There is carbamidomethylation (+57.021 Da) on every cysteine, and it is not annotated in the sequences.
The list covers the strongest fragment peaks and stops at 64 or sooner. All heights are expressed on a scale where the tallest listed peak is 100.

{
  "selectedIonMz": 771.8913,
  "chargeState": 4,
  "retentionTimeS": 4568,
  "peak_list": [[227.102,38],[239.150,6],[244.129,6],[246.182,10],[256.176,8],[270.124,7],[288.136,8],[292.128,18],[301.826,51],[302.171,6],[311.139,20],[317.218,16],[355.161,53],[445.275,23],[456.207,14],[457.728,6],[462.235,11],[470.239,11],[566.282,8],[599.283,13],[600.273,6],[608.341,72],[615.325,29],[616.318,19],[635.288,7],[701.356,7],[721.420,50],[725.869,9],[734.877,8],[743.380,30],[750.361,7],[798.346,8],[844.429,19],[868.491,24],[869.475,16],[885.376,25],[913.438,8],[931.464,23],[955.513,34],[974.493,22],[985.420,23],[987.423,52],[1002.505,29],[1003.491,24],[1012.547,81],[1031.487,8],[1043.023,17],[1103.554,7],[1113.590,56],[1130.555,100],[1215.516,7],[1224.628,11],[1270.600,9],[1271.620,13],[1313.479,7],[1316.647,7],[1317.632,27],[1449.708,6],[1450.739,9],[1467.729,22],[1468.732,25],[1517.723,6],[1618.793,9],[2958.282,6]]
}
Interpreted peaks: 246.182 (y2 +VK) | 317.218 (y3 +A) | 445.275 (y4 +Q) | 608.341 (y5 +Y) | 721.420 (y6 +L) | 868.491 (y7 +F) | 955.513 (y8 +S) | 1012.547 (y9 +G) | 1113.590 (y10 +T) | 1467.729 (y13 +PEQ) | 256.176 (b2 +VR) | 615.325 (b5 +FPD) | 743.380 (b6 +Q) | 844.429 (b7 +T) | 931.464 (b8 +S) | 1002.505 (b9 +A) | 1130.555 (b10 +Q) | 1316.647 (b11 +W) | 1224.628 (y11-NH3) | 1449.708 (y13-H2O) | 1450.739 (y13-NH3) | 725.869 (y13-NH3^2) | 239.150 (b2-NH3) | 913.438 (b8-H2O) | 457.728 (b8-NH3^2) | 750.361 (b13-NH3^2) | 227.102 (int PE) | 270.124 (int WT-H2O) | 288.136 (int WT) | 292.128 (int YQ) | 302.171 (int TVT) | 355.161 (int PEQ) | 456.207 (int TPEQ) | 462.235 (int YQAV) | 1468.732 (y13 isotope)
Candidate sequences:
#1 VRFPDQTSAQWTVTPEQTGSFLYQAVK (confidence 0.99)
PTMs: none
Chemical formula: C140H210N36O43
Monoisotopic mass: 3083.5352 Da
Precursor mass error: +0.3 ppm
Matched intensity: 66%
Backbone bonds with an ion: 18 of 26
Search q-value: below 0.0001
From protein: TUG ubiquitin-like domain-containing protein (SMACR_04581, A0A8S9A758)
Species: Sordaria macrospora
Neutral mass: 3083.536 Da

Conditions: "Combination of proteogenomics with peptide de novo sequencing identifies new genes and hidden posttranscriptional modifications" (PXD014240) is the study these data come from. The biological material was derived from Sordaria macrospora. Conditions of this sample: strain: R19027 (wild type); genotype: wild type; genome: PRJNA391581; material: mycelium; time: 7 days; medium: BMM liquid medium; method: trypsin digestion, pH 8. Peptides were produced with trypsin as the protease.